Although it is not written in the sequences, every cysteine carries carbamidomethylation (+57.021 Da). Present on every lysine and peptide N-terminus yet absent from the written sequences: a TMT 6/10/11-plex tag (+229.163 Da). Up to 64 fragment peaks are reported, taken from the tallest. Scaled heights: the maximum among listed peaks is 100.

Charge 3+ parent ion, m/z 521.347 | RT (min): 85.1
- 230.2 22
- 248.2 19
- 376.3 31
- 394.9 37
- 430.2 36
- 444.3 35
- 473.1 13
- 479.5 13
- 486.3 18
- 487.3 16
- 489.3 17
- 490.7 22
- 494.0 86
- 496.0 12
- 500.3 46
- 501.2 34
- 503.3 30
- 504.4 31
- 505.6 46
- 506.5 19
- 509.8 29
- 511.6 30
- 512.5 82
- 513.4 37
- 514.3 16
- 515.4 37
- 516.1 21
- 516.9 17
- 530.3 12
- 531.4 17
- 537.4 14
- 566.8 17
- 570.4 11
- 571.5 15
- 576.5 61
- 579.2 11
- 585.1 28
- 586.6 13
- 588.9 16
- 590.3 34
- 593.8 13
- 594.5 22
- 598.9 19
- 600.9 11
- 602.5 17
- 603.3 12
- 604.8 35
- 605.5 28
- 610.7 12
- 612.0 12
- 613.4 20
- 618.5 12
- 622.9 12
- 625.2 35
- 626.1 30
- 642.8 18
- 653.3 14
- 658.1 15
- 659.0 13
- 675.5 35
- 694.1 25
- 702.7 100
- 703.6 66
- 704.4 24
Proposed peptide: KSNVVSLK
Match probability: 0.95
Runners-up: n/a
Molecular formula: C62[13C]12H131N14[15N]3O18
Monoisotopic mass: 1561.0172 Da
Cleavages seen: 5 of 7
Source protein: Nucleolar complex protein 3 homolog (NOC3L, Q8WTT2)
Protein's organism: Homo sapiens
Precursor neutral mass: 1561.019 Da
Order not fixed by the main ion series: K1-N3
Peaks accounted for:
mz,ion
376.3,y1
489.3,y2
576.5,y3
675.5,y4
394.9,b3(2+)
444.3,b4(2+)
494.0,b5(2+)
537.4,b6(2+)
515.4,prec-H2O(3+)

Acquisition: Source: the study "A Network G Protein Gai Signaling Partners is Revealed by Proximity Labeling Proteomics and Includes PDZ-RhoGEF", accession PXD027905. Origin (species): Homo sapiens. Digested with trypsin. Instrument: Orbitrap Fusion, CID. Expect fragment mass errors of up to 0.5 m/z.